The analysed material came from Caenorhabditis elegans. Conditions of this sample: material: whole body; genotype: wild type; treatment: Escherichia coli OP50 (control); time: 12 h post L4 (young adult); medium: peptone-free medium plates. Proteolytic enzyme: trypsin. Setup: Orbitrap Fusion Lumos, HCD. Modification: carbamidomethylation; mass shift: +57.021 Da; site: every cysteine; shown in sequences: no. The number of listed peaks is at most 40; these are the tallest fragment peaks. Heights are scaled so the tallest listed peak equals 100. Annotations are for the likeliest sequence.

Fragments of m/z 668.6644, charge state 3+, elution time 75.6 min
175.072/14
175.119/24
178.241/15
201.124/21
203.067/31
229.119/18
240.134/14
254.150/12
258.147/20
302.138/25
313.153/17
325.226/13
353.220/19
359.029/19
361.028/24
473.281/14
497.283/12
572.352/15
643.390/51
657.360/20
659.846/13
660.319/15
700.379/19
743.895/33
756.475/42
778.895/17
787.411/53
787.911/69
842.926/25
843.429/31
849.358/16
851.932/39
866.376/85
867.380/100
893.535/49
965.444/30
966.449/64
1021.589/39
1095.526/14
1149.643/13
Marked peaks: 175.072 -> a2, 175.119 -> y1, 201.124 -> VE-CO internal, 203.067 -> b2, 229.119 -> VE internal, 302.138 -> b3, 473.281 -> y4, 572.352 -> y5, 643.390 -> y6, 700.379 -> y12^2, 743.895 -> y13^2, 756.475 -> y7, 778.895 -> y14-NH3^2, 787.411 -> y14^2, 787.911 -> y14^2 13C, 842.926 -> y15-H2O^2, 851.932 -> y15^2, 893.535 -> y8, 1021.589 -> y9, 1149.643 -> y10
Assignment: SDVESSSYQQHLAVNAIR
Match probability: 99%
Runners-up: none in contention
Modified residues: none; Calculated monoisotopic mass: 2002.9708 Da; Share of listed intensity explained: 53%; Backbone bonds with an ion: 13 of 17; From protein: HEAT repeat-containing protein 1 homolog (toe-1, Q23495); Residues: 668-685; Species: Caenorhabditis elegans; Neutral mass: 2002.971 Da; Stretches of unproven order: S1-D2, S7-Y8, N15-I17
Looks chimeric with: VGTLVGSDNFGNR, charge 2, m/z 668.34; its peaks: 258.147 -> b3, 843.429 -> b9, 866.376 -> y8, 965.444 -> y9